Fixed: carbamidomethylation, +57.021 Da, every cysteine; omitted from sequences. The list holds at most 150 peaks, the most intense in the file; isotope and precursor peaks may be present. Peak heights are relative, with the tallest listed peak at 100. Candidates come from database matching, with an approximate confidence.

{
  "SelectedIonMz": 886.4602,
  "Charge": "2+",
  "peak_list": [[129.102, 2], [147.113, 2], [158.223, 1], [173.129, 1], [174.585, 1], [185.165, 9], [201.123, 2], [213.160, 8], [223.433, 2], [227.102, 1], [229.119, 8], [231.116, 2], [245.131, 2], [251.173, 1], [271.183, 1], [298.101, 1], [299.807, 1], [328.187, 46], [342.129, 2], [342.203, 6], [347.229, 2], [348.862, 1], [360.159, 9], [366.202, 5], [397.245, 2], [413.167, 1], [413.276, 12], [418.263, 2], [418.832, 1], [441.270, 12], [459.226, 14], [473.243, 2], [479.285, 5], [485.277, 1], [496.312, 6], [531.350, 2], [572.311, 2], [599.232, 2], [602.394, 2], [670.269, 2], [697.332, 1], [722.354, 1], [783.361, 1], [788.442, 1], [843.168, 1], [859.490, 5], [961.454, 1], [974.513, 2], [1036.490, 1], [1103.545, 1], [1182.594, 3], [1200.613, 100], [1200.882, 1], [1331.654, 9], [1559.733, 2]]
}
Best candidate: VLDLMPEDAGEALASLK
Chance of being right: 99%
PTMs: none
Calculated monoisotopic mass: 1770.9074 Da
Explained intensity: 82%
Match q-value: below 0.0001
Source protein: Putative transcriptional regulatory protein arsR family (NVIE_021590, A0A060HIP6)
Measured neutral mass: 1770.906 Da
Residues whose order the peaks leave open: V1-L2, P6-E7, A9-A12, S15-L16
Assigned peaks:
129.102 y1-H2O
147.113 y1
173.129 int. SL-CO
185.165 a2
201.123 int. SL
213.160 b2
227.102 int. PE
229.119 int. LD
245.131 int. LM
328.187 b3
342.129 int. PED
342.203 int. LDL
347.229 y3
360.159 int. DLM
413.167 int. PEDA
413.276 a4
418.263 y4
441.270 b4
473.243 int. LDLM
531.350 y5
572.311 b5
599.232 int. PEDAGE
859.490 y9
974.513 y10
1182.594 y12-H2O
1200.613 y12
1331.654 y13

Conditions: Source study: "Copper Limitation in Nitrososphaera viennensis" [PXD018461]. The origin of the sample is Nitrososphaera viennensis EN76. Recorded for this sample: strain: EN76; material: cells; treatment: copper limitation (TETA chelator); time: 13 days; extract: TRIzol protein extract. Digestion: trypsin. Data were collected on Q Exactive Plus. Fragments with a clear isotope pattern were recalculated as singly charged ions.